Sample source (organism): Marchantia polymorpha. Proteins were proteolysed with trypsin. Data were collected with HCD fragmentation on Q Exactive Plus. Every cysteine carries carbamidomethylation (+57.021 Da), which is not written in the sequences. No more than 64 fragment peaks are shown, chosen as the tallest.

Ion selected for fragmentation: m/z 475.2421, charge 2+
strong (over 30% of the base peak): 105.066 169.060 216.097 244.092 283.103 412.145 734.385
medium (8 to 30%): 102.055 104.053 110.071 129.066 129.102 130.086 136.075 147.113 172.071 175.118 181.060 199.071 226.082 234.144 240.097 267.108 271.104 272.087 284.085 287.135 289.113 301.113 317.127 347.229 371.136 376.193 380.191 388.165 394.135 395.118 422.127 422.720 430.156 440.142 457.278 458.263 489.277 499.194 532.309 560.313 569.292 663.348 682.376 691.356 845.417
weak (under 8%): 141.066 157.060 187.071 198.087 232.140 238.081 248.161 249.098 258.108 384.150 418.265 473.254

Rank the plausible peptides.
SQAMNALSK
Probability correct: 99%

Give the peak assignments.
Imm-M 104.05
y1-H2O 129.10
y1-NH3 130.09
y1 147.11
b2-H2O 198.09
b2-NH3 199.07
b2 216.10
y2 234.14
b3 287.14
internal AMN 317.13
y3 347.23
internal AMNA 388.17
y4 418.27
y8-H2O^2+ 422.72
y5 532.31
y6 663.35
y7 734.39
y8-NH3 845.42

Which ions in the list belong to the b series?
b2 and b3.